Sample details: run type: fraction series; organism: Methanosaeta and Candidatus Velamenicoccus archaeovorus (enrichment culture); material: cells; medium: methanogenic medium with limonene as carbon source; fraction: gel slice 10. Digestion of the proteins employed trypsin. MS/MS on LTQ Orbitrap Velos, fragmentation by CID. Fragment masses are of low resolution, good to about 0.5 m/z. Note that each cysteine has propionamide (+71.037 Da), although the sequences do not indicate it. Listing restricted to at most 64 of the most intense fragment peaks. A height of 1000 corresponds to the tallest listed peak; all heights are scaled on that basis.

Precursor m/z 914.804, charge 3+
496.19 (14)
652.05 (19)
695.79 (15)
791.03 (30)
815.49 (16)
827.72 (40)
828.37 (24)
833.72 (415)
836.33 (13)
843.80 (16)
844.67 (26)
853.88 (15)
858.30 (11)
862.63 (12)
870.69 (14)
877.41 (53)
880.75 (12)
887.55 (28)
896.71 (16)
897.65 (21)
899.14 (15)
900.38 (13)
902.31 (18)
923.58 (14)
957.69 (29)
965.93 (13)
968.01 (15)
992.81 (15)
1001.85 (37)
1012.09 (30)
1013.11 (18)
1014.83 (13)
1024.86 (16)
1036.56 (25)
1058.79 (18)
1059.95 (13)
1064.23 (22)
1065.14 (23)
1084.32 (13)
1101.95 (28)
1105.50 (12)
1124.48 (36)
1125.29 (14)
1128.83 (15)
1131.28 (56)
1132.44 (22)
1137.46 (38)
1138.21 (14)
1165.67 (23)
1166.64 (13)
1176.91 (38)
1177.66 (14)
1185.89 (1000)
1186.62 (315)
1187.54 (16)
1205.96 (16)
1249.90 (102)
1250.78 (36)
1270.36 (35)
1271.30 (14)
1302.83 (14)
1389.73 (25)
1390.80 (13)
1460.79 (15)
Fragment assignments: y9 (1036.56); y12 +SHE (1389.73); y18²⁺ (1001.85); y20²⁺ +SI (1101.95); y21²⁺ +A (1137.46); y22²⁺ +P (1185.89); y22³⁺ (791.03); y23²⁺ +K (1249.90); y23³⁺ (833.72); y24³⁺ +M (877.41); b21²⁺ (1124.48); b23²⁺ +YE (1270.36); y12 isotope (1390.80)
Best match: IMKPASIAEELVASHEINLAEYEGK
Confidence: confident, 99%
Also possible: n/a
Molecular formula: C121H196N30O40S
Theoretical neutral mass: 2741.3946 Da
Intensity explained: 59%
Measured neutral mass: 2741.390 Da
Residues whose order the peaks leave open: S6-I7, A8-A13, S14-E16, I17-E21, Y22-E23, G24-K25